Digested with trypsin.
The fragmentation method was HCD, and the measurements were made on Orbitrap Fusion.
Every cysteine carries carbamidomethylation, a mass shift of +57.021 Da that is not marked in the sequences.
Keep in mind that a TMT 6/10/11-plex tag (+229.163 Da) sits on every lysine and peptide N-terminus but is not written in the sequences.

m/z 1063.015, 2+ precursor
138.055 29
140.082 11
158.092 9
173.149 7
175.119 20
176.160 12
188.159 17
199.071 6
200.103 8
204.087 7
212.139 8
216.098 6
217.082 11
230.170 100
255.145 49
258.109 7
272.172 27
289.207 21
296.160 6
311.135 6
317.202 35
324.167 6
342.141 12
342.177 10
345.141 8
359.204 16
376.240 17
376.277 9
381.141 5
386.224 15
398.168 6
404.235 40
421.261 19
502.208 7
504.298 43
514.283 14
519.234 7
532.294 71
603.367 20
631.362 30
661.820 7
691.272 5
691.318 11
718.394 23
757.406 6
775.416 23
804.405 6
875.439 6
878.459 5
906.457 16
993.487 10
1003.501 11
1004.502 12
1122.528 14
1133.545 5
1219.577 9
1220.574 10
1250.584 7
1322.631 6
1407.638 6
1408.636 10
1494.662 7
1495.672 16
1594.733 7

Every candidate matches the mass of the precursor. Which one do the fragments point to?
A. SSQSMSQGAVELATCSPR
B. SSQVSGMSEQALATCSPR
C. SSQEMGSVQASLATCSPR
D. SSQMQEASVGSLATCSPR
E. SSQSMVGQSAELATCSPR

SSQVSGMSEQALATCSPR, labeled B. Ion types: b and y; matched: 9 for A, 21 for B, 9 for C, 9 for D and 12 for E.

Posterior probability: 99%
Ions assigned: 158.09 = y1-17, 175.12 = y1, 199.07 = int SE-18, 200.10 = int QA, 216.10 = int SQ, 217.08 = int SE, 230.17 = tag ion, 255.15 = y2-17, 258.11 = int EQ, 272.17 = y2, 289.21 = a1, 317.20 = b1, 342.18 = y3-17, 345.14 = int SEQ, 359.20 = y3, 376.24 = a2, 386.22 = b2-18, 404.24 = b2, 502.21 = y4-17, 504.30 = a3, 514.28 = b3-18, 519.23 = y4, 532.29 = b3, 603.37 = a4, 631.36 = b4, 691.32 = y6, 718.39 = b5, 757.41 = b6-18, 775.42 = b6, 804.41 = y7, 875.44 = y8, 878.46 = a7, 906.46 = b7, 993.49 = b8, 1003.50 = y9, 1004.50 = y9 M+1, 1122.53 = b9, 1219.58 = y11, 1220.57 = y11 M+1, 1250.58 = b10, 1407.64 = y13, 1494.66 = y14